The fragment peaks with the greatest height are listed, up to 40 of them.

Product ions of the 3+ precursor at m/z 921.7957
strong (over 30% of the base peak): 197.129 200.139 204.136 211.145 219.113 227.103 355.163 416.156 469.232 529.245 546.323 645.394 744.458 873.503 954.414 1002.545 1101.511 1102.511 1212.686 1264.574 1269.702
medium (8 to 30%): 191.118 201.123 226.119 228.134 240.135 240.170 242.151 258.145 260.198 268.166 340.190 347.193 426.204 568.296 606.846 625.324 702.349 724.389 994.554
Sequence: YDHLPEQAFYMVGPIEEVVAKAEK
Posterior probability: 99%
Molecular formula: C127H191N29O38S
Monoisotopic mass: 2762.3626 Da
Error: +1.0 ppm
Intensity explained: 71%
Backbone bonds with an ion: 12 of 23
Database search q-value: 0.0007
Order not shown by the fragments: Y1-H3, P5-F9, M11-V12, P14-I15, A20-K21, A22-K24
Peak identities: 191.118 (int(AF-CO)), 200.139 (int(AK)), 211.145 (int(LP)), 219.113 (int(AF)), 227.103 (int(PE)), 258.145 (y2-H2O), 268.166 (int(GPI)), 340.190 (int(LPE)), 347.193 (y3), 355.163 (int(PEQ)), 416.156 (b3), 469.232 (int(PIEE)), 529.245 (b4), 546.323 (y5), 568.296 (int(PIEEV)), 606.846 (y11 2+), 645.394 (y6), 744.458 (y7), 873.503 (y8), 1002.545 (y9), 1101.511 (b9), 1102.511 (b9 M+1), 1212.686 (y11), 1264.574 (b10), 1269.702 (y12)

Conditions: Taxonomy: Nitrospira moscoviensis. Experimental condition: strain: M-1; genome: NZ_CP011801.1; material: cells; medium: NOB mineral salts medium with nitrite; setting: membrane bioreactor, steady state; extract: membrane protein fraction (DDM solubilised). The digest was prepared with trypsin. Instrument = Q Exactive.